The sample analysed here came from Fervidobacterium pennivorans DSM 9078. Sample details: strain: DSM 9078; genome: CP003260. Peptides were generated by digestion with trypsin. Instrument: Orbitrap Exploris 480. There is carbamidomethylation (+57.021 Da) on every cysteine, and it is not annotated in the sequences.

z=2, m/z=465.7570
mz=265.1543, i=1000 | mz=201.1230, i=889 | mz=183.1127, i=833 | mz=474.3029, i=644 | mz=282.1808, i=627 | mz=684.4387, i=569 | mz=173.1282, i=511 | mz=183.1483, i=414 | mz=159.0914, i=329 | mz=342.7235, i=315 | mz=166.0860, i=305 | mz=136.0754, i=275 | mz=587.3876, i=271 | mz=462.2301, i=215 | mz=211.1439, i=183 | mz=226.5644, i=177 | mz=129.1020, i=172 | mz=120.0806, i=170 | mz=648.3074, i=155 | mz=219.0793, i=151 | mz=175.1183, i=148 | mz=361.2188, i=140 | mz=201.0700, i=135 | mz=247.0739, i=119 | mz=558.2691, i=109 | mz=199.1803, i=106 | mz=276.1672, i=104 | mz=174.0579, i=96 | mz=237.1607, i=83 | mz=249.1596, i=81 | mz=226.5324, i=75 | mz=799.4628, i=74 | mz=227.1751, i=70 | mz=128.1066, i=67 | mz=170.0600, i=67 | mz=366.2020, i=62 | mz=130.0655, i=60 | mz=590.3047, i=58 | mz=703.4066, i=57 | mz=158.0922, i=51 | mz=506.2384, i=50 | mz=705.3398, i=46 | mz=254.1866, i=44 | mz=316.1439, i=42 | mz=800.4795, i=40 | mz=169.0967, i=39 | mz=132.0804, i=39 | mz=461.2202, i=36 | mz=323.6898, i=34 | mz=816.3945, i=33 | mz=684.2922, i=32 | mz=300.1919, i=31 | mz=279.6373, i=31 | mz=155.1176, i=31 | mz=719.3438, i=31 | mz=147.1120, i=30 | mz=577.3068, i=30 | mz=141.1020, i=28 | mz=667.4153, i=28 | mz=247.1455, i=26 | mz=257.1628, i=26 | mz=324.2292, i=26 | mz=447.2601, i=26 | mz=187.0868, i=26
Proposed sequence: MDPILSVR
Certainty: 99%
Modifications: none
Mass error: -1.1 ppm
Protein match: Oligopeptide/dipeptide ABC transporter, ATP-binding protein (Ferpe_1835, H9UEE3)
Taxon: Fervidobacterium pennivorans
Stretches of unproven order: S6-V7
Annotation:
  158.0922 y1-NH3
  175.1183 y1
  219.0793 a2
  247.0739 b2
  257.1628 y2-NH3
  282.1808 int(LSV-H2O)
  300.1919 int(LSV)
  324.2292 int(PIL)
  342.7235 y6²⁺
  361.2188 y3
  474.3029 y4
  587.3876 y5
  667.4153 y6-NH3
  684.4387 y6
  799.4628 y7
Apparently also in the isolation window: VKWYPAWGETR [z=3] - y2 276.1672, y4 462.2301, y5 648.3074, y6 719.3438, y7 816.3945